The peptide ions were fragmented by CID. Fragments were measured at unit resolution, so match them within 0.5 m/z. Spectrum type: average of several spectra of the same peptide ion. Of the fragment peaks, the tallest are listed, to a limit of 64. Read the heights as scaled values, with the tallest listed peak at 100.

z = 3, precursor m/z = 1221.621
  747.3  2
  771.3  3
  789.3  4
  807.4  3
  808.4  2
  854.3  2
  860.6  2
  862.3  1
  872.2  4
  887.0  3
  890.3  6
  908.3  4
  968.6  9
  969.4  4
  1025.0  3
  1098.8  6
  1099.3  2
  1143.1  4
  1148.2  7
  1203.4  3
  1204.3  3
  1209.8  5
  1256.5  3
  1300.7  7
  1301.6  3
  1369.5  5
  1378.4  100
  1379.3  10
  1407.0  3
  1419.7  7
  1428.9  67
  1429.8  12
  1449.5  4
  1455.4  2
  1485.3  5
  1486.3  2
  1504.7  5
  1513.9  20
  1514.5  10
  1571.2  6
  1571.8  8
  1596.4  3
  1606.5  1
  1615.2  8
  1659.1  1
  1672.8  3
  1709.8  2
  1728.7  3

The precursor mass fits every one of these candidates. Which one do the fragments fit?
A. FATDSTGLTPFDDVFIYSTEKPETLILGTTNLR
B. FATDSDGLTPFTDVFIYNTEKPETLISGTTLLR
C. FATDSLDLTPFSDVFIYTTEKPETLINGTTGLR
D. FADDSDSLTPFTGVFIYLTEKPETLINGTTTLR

The answer is B. Matched b and y ion counts: 9 for A, 20 for B, 5 for C and 1 for D.

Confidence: 0.99
Explained peaks: b8-H2O at 789.3, b8 at 807.4, b8 iso1 at 808.4, y8 at 860.6, b9-H2O at 890.3, b9 at 908.3, y17(2+) at 968.6, y18(2+) at 1025.0, y19(2+) at 1098.8, y20(2+) at 1148.2, y22(2+) at 1256.5, y12 at 1300.7, y12 iso1 at 1301.6, y24(2+) at 1378.4, y13 or y25(2+) at 1428.9, y26(2+) at 1485.3, y27(2+) at 1513.9, y28(2+) at 1571.8